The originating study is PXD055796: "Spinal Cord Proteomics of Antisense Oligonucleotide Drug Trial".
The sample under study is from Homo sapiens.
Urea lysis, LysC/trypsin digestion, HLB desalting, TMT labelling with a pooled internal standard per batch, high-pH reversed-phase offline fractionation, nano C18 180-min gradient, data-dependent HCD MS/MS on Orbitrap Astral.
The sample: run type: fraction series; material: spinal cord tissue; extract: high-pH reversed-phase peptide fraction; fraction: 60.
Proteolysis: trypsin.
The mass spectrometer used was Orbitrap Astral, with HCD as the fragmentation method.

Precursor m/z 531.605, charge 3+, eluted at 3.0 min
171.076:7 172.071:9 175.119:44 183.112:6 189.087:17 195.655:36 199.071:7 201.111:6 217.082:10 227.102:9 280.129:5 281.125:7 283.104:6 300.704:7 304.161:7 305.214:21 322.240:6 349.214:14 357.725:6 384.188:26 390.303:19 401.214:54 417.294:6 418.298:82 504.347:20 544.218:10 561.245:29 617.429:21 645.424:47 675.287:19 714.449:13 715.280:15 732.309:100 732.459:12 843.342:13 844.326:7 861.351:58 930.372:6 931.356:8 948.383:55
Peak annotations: y1 = 175.119 | y2 = 304.161 | y3 = 401.214 | y3 2+ = 201.111 | y4 = 561.245 | y4 2+ = 281.125 | y5 = 675.287 | y6 = 732.309 | y7 = 861.351 | y8 = 948.383 | b1 = 418.298 | b3 = 645.424 | b4 = 732.459 | y3-NH3 = 384.188 | y4-NH3 = 544.218 | y6-NH3 = 715.280 | y7-H2O = 843.342 | y7-NH3 = 844.326 | y8-H2O = 930.372 | y8-NH3 = 931.356 | b4-H2O = 714.449 | a1 = 390.303 | a2 = 504.347 | a3 = 617.429 | int GN = 172.071 | int SE-CO = 189.087 | int SE-H2O = 199.071 | int SE = 217.082 | int PE = 227.102 | whole tag = 305.214
ID: (tmtpro)-INISEGNC(cam)PER 99%
PTMs: a TMTpro tag on the N-terminus and carbamidomethylation on C8
Molecular formula: C59[13C]7H110N18[15N]2O23S
Calculated monoisotopic mass: 1591.7949 Da
Intensity explained: 88%
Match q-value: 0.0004
Stretches of unproven order: N2-I3